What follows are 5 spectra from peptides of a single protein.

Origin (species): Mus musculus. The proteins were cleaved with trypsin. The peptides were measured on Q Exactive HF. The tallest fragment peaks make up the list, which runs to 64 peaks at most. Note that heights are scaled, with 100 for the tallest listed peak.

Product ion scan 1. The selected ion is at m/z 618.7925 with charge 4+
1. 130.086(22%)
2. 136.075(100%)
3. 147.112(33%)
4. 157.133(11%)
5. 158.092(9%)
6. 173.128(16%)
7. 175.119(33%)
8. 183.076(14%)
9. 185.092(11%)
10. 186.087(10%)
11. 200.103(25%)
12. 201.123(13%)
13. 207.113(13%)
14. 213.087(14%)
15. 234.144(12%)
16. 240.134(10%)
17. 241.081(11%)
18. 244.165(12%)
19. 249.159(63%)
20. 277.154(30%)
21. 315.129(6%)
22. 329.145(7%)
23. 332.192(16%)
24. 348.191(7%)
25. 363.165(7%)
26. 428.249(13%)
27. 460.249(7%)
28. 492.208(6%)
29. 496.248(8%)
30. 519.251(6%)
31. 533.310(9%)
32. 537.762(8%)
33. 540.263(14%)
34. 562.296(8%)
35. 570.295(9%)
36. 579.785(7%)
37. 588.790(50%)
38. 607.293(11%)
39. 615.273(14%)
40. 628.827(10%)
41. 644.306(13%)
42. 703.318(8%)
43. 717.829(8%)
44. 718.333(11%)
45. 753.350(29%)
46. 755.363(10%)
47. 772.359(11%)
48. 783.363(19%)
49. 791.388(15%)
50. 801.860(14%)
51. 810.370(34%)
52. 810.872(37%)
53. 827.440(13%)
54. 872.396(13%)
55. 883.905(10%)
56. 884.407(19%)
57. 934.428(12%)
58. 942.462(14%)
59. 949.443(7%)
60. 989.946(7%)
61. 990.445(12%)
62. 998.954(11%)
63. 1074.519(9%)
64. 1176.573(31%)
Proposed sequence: IYAQETFNAEEPHDKETHGQK (secure, 99%)
Identified fragments:
- 130.086: y1-NH3+
- 136.075: Y immonium
- 147.112: y1+
- 158.092: NA-CO internal
- 186.087: NA internal
- 200.103: AQ internal
- 249.159: a2+
- 277.154: b2+
- 315.129: NAE internal
- 329.145: AQE internal
- 332.192: y3+
- 348.191: b3+
- 363.165: YAQ internal
- 492.208: YAQE internal
- 496.248: KETH internal
- 540.263: y9++
- 570.295: y5+
- 579.785: y10-H2O++
- 588.790: y10++
- 644.306: y11-H2O++
- 717.829: y12++
- 718.333: y12++ isotope
- 753.350: y13++
- 801.860: y14-NH3++
- 810.370: y14++
- 810.872: y14++ isotope
- 827.440: y7+
- 883.905: y15++
- 884.407: y15++ isotope
- 934.428: y16++
- 942.462: y8+
- 949.443: b8-H2O+
- 989.946: y17-H2O++
- 990.445: y17-NH3++
- 998.954: y17++
- 1176.573: y10+
Probably co-isolated: RDDVEPAPWTSEGIER/3 at m/z 619.63, with y1+ 175.119, b5+ 615.273, b7+ 783.363, y7+ 791.388, y9+ 1074.519

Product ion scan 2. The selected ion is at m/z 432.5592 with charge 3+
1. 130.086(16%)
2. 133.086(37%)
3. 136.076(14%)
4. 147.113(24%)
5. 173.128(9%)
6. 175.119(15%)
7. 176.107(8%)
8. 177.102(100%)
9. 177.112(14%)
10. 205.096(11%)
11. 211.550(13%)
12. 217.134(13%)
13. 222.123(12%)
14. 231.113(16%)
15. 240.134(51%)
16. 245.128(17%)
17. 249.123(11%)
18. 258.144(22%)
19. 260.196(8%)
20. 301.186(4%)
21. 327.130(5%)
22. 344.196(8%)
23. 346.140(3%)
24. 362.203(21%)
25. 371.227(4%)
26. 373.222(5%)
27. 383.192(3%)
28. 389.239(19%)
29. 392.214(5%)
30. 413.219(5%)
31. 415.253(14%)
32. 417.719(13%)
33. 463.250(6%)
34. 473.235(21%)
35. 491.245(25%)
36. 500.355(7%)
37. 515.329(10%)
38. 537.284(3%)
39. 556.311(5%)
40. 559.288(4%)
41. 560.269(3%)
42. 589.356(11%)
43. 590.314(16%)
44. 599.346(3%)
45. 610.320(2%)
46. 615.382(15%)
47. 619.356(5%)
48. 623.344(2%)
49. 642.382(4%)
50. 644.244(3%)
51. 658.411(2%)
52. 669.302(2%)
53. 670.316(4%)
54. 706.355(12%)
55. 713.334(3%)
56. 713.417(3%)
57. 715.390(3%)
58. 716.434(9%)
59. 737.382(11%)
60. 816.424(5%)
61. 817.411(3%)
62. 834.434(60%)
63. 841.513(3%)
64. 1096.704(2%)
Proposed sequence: GFEKPFVESQK (secure, 99%)
Identified fragments:
- 130.086: y1-NH3+
- 147.113: y1+
- 177.102: a2+
- 205.096: b2+
- 217.134: PF-CO internal
- 245.128: PF internal
- 258.144: y2-NH3+
- 344.196: y3-H2O+
- 362.203: y3+
- 373.222: KPF internal
- 417.719: y7++
- 473.235: y4-H2O+
- 491.245: y4+
- 537.284: y9-H2O++
- 559.288: b5+
- 560.269: PFVES internal
- 590.314: y5+
- 706.355: b6+
- 737.382: y6+
- 816.424: y7-H2O+
- 817.411: y7-NH3+
- 834.434: y7+

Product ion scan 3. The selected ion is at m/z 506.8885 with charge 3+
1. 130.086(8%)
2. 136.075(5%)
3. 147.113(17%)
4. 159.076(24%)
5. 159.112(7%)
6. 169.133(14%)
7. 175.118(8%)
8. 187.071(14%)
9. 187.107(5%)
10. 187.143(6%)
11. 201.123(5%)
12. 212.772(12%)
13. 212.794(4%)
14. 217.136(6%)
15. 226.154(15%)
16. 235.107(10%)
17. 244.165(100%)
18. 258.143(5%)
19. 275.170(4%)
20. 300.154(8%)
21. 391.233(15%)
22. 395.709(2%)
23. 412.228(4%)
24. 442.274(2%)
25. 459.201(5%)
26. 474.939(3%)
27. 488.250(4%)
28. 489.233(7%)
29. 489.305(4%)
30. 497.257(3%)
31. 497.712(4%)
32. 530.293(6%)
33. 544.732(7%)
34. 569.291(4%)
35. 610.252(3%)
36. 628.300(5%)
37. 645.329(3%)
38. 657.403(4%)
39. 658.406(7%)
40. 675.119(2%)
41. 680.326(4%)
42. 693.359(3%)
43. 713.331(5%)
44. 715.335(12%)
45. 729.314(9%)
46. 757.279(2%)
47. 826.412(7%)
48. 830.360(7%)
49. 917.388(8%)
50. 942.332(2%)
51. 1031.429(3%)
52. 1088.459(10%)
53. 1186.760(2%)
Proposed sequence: DALMGNSDSSEHQK (secure, 99%)
Identified fragments:
- 130.086: y1-NH3+
- 147.113: y1+
- 159.076: a2+
- 187.071: b2+
- 258.143: y2-NH3+
- 275.170: y2+
- 300.154: b3+
- 412.228: y3+
- 459.201: y8++
- 544.732: y10++
- 610.252: y11++
- 628.300: y5+
- 715.335: y6+
- 830.360: y7+
- 917.388: y8+
- 1031.429: y9+
- 1088.459: y10+

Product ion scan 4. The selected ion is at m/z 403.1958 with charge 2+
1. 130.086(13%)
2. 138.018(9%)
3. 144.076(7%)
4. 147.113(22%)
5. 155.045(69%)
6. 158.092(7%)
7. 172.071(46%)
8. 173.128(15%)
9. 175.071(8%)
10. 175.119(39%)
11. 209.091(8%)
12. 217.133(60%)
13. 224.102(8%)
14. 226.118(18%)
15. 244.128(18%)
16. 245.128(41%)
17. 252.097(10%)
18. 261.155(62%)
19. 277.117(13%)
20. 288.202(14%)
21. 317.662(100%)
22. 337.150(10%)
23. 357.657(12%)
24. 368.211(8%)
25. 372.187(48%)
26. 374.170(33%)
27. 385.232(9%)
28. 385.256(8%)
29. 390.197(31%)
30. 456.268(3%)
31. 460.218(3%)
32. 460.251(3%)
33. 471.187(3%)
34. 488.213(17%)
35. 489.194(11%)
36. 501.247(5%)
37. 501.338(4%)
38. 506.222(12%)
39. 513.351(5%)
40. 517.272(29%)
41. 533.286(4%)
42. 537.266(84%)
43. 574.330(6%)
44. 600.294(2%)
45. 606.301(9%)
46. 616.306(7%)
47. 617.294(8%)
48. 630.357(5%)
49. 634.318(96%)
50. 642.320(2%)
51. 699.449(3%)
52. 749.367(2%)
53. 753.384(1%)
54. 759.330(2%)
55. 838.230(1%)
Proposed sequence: GNPFENK (secure, 99%)
Identified fragments:
- 130.086: y1-NH3+
- 144.076: a2+
- 147.113: y1+
- 155.045: b2-NH3+
- 172.071: b2+
- 217.133: PF-CO internal
- 244.128: y2-NH3+
- 245.128: PF internal
- 252.097: b3-NH3+
- 261.155: y2+
- 277.117: FE internal
- 317.662: y5++
- 372.187: y3-H2O+
- 374.170: PFE internal
- 390.197: y3+
- 488.213: NPFE internal
- 537.266: y4+
- 616.306: y5-H2O+
- 617.294: y5-NH3+
- 634.318: y5+

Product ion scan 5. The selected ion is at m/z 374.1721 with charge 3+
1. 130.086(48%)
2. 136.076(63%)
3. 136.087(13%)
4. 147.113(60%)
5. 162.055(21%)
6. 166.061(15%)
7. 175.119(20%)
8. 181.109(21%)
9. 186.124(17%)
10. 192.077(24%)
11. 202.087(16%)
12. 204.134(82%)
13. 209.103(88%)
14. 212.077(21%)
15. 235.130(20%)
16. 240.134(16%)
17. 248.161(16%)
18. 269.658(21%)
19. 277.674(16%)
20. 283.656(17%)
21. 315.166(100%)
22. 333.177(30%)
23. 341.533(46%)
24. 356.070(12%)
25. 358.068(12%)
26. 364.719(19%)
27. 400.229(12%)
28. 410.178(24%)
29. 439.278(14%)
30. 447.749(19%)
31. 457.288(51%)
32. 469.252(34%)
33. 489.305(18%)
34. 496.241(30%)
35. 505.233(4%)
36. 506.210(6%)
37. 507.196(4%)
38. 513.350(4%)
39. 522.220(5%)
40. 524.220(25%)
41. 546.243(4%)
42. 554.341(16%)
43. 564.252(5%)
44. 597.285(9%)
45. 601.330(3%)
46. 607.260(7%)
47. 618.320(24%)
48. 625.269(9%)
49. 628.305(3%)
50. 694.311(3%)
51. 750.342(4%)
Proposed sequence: AHSGGNTYEGK (secure, 99%)
Identified fragments:
- 130.086: y1-NH3+
- 136.076: Y immonium
- 147.113: y1+
- 181.109: a2+
- 186.124: y2-H2O+
- 204.134: y2+
- 209.103: b2+
- 315.166: y3-H2O+
- 333.177: y3+
- 410.178: b5+
- 496.241: y4+
- 506.210: b6-H2O+
- 507.196: b6-NH3+
- 524.220: b6+
- 597.285: y5+
- 607.260: b7-H2O+
- 625.269: b7+
- 694.311: y6-NH3+
- 750.342: y7-H2O+

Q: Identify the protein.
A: Paternally-expressed gene 3 protein (Peg3, Q3URU2).